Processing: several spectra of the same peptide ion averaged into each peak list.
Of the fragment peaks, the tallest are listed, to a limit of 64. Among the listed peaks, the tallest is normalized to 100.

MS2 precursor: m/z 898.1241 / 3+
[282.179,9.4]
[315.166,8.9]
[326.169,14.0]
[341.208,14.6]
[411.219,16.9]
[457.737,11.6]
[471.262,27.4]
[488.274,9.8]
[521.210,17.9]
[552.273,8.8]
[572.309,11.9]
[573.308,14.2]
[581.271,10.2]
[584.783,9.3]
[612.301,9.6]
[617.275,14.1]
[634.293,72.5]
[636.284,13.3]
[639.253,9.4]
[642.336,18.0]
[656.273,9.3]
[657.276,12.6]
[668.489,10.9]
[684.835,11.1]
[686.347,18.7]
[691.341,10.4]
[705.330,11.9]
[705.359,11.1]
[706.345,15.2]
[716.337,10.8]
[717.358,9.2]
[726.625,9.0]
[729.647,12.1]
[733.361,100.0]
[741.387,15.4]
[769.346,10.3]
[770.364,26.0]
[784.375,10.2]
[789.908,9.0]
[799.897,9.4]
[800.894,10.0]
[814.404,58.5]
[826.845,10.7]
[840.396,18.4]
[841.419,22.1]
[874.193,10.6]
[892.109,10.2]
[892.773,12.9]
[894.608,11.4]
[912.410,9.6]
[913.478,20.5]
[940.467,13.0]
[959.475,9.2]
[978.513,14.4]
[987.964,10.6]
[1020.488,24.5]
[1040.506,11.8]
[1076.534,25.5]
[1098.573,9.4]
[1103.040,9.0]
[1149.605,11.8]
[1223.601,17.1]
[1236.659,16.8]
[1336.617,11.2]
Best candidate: TDNPDLLASLGALSTFYVQNTPQAR - secure, 99%
Modifications: none
Bonds covered: 12 of 24
Assigned peaks:
326.169 → int. PDL
471.262 → y4
572.309 → y5
612.301 → y10++
639.253 → b6-NH3
656.273 → b6
686.347 → y6
706.345 → y12++
769.346 → b7
789.908 → y14-NH3++
814.404 → y7
840.396 → b8
892.109 → precursor-H2O+++
913.478 → y8
1040.506 → b10
1076.534 → y9
1223.601 → y10

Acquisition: Sample species: Zea mays. The method of fragmentation was CID.